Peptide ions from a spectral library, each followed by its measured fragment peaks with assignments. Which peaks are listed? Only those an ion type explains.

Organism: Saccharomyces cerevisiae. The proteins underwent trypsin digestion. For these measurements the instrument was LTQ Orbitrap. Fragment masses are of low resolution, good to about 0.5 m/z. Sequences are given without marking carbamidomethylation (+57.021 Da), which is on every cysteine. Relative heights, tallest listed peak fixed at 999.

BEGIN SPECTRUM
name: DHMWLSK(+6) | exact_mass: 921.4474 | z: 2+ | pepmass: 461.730
	253.09 212 b_2
	366.09 30 b_3-H2O
	384.17 70 b_3
	404.30 232 y_6 2+
	452.70 999 parent-H2O 2+
	539.30 90 y_4
	570.13 75 b_4
	670.39 288 y_5
	671.47 41 y_5 isotope
END SPECTRUM
Match confidence: 0.98

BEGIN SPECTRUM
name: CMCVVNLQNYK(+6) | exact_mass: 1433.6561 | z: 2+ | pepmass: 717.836
	292.10 106 b_2
	452.26 297 b_3
	523.07 79 a_4
	551.04 244 b_4
	572.41 100 y_9 2+
	650.25 333 b_5
	651.22 90 b_5 isotope
	671.50 229 y_5
	709.05 999 parent-H2O 2+
	785.48 884 y_6
	786.58 110 y_6 isotope
	884.51 798 y_7
	885.45 188 y_7 isotope
	983.73 412 y_8
	1143.55 529 y_9
	1144.57 116 y_9 isotope
END SPECTRUM
Match confidence: 0.99

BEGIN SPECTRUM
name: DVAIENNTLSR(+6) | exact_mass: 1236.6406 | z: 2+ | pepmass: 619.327
	187.10 83 a_2
	215.07 113 b_2
	286.05 249 b_3
	371.25 49 a_4
	399.10 170 b_4
	476.78 65 y_8 2+
	482.51 73 y_4
	503.62 126 y_9-H2O 2+
	512.30 380 y_9 2+
	528.22 123 b_5
	596.43 105 y_5
	642.36 37 b_6
	710.50 300 y_6
	756.47 51 b_7
	821.60 75 y_7-H2O
	822.54 99 y_7-NH3
	839.56 999 y_7
	857.40 50 b_8
	935.60 33 y_8-NH3
	952.72 307 y_8
	1023.62 216 y_9
END SPECTRUM
Match confidence: 0.99